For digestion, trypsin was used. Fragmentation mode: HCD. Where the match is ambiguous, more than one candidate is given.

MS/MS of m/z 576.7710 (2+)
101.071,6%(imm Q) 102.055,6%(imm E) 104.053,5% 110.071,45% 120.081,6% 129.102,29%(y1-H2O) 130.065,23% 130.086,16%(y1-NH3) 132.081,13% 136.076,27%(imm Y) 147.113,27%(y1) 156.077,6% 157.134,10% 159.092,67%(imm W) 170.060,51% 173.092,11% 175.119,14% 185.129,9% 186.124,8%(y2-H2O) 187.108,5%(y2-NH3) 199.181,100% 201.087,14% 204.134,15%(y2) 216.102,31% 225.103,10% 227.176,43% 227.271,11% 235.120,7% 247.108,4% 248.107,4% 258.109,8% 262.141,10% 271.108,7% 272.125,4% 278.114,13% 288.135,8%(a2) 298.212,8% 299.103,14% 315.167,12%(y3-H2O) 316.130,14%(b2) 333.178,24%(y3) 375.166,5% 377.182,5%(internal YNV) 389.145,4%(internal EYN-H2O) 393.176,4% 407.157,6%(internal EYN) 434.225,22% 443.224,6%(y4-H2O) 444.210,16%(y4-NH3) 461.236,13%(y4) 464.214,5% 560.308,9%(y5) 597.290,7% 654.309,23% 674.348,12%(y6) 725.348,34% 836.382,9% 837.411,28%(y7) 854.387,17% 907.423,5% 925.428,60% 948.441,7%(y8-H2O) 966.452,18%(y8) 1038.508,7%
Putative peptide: WEYNVQEGK, 99%
PTMs: none
Chemical formula: C52H73N13O17
Calculated mass: 1151.5247 Da
Matched intensity: 36%
Bond coverage: 8 of 8
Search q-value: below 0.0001
Measured neutral mass: 1151.527 Da
Stretches of unproven order: none